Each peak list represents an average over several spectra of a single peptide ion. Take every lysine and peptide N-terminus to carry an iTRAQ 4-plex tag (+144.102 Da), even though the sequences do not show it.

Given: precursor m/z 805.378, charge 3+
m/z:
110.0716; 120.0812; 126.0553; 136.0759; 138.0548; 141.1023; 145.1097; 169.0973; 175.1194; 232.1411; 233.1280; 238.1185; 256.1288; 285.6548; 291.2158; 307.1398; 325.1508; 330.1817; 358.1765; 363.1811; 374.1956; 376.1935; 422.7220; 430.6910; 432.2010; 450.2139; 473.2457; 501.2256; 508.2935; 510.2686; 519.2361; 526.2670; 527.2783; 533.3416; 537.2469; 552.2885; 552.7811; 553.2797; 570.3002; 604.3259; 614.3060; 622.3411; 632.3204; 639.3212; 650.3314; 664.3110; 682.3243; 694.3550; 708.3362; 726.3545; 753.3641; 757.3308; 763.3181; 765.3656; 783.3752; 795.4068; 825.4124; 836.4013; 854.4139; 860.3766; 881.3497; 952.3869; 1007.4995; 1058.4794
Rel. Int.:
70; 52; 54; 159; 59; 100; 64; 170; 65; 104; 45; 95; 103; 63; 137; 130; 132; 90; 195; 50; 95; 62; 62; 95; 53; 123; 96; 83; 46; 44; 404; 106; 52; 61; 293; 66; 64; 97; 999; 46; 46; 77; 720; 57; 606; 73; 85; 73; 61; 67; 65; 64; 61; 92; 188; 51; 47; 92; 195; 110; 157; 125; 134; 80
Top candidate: SMSSIPPYPASSLAGSS(+79.97)PPGSGR
Conf.: 95%
Competing matches: -
Modified residues: phosphorylation on S17
Formula: C97[13C]3H161N27[15N]O37PS
Backbone bonds with an ion: 12 of 22
Matched peaks: 136.08 = imm(Y) | 141.10 = internal-PA-CO | 145.11 = intact tag | 169.10 = internal-PA | 175.12 = y1 | 232.14 = b1 | 238.12 = internal-PAS-H2O | 256.13 = internal-PAS | 285.65 = y6^2+ | 358.18 = internal-PPY | 363.18 = b2 | 376.19 = y4 | 432.20 = b3-H2O | 450.21 = b3 | 473.25 = y5 | 519.24 = b4-H2O | 526.27 = internal-PPYPA | 527.28 = internal-PASSLA | 537.25 = b4 | 552.29 = y6-H2O | 553.28 = y6-NH3 | 570.30 = y6 | 622.34 = a5 | 632.32 = b5-H2O | 639.32 = y7-H3PO4 | 650.33 = b5 | 726.35 = y8-H3PO4 | 783.38 = y9-H3PO4 | 854.41 = y10-H3PO4 | 881.35 = y9 | 952.39 = y10 | 1007.50 = b8

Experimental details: The biological source of the sample is Mus musculus. For these spectra the fragmentation method was HCD.